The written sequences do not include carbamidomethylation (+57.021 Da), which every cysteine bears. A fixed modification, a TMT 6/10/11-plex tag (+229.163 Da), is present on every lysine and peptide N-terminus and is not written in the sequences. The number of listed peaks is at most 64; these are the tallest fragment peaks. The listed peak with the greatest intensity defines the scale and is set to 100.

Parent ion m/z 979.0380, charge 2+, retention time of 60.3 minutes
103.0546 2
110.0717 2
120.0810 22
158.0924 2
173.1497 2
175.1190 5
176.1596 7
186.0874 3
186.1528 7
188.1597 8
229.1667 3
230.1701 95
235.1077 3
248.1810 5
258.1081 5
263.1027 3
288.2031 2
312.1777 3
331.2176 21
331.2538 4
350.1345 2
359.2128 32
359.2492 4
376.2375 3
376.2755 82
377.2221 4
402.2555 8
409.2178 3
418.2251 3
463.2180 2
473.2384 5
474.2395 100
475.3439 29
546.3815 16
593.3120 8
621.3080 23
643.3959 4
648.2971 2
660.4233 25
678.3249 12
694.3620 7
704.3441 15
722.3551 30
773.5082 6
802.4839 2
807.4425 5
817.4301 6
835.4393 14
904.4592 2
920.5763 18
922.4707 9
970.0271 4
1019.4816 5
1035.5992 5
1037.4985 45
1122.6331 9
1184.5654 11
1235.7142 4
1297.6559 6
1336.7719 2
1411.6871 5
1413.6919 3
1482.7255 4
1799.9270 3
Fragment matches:
120.0810	immonium F
158.0924	int(NA-CO)
186.0874	int(NA)
230.1701	cleaved tag
235.1077	int(DF-CO)
263.1027	int(DF)
331.2176	a1
350.1345	int(SDF)
359.2128	b1
359.2492	y1-NH3
376.2755	y1
463.2180	int(LSDF)
474.2395	b2
475.3439	y2
546.3815	y3
593.3120	a3
621.3080	b3
643.3959	y4-NH3
660.4233	y4
694.3620	a4
704.3441	b4-H2O
722.3551	b4
773.5082	y5
807.4425	a5
817.4301	b5-H2O
835.4393	b5
904.4592	b6-H2O
920.5763	y6
922.4707	b6
970.0271	parent-H2O 2+
1019.4816	b7-H2O
1035.5992	y7
1037.4985	b7
1122.6331	y8
1184.5654	b8
1235.7142	y9
1297.6559	b9
1336.7719	y10
1411.6871	b10
1482.7255	b11
Best hit: EDFTLSDFINAVK
Match probability: 0.99
Modified residues: only the fixed ones | Molecular formula: C84[13C]8H143N17[15N]2O27 | Error: +0.2 ppm | Intensity explained: 87% | Bond coverage: 12 of 12 | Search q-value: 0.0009 | Protein's organism: Mus musculus

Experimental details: Species sampled: Mus musculus. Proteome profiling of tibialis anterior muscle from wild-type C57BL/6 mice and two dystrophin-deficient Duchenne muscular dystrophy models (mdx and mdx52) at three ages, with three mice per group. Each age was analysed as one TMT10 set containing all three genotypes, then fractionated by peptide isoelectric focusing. Experimental condition: strain: C57BL/6 background; material: tibialis anterior muscle; health: mixed: healthy and Duchenne muscular dystrophy models; time: 16 weeks of age; multiplexed genotypes: wild type, mdx, mdx52 (3 mice each); fraction: IEF fraction 14. The protein sample was treated with trypsin for digestion. For these measurements the instrument was Q Exactive and fragmentation was done by HCD.